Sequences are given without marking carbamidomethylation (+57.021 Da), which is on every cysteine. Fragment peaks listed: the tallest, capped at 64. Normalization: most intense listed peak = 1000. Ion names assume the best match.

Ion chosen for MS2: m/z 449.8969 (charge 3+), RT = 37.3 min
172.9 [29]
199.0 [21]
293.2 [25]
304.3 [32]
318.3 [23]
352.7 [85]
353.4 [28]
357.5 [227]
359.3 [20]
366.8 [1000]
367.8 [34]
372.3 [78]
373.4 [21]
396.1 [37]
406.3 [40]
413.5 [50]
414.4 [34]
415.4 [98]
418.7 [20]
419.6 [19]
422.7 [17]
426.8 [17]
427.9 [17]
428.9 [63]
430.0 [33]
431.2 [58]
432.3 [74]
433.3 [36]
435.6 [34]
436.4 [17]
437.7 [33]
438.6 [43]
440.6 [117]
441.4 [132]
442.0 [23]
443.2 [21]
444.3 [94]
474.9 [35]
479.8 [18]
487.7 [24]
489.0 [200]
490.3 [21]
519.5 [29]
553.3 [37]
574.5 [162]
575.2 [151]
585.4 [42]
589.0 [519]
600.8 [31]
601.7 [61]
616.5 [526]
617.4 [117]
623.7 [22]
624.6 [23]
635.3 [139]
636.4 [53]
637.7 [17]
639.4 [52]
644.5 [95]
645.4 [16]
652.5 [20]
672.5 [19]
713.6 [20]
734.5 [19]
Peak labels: 372.3 is y3 +PQK | 616.5 is y5 +PF | 357.5 is y6^2 +P | 635.3 is b5 | 318.3 is b5^2 | 366.8 is b6^2 +P | 415.4 is b7^2 +P | 489.0 is b8^2 +F | 444.3 is p-H2O^3 | 373.4 is y3+i | 617.4 is y5+i | 636.4 is b5+i
Putative peptide: M[Oxidation]PKDFPPFPQK
ID confidence: 0.99
Chemical formula: C64H94N14O16S
Theoretical neutral mass: 1346.6693 Da
Bond coverage: 4 of 10
Measured neutral mass: 1346.669 Da

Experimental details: The protease used was trypsin. How were the spectra acquired? On LTQ Orbitrap, using CID. Low-resolution MS/MS; allow 0.5 m/z on fragment masses.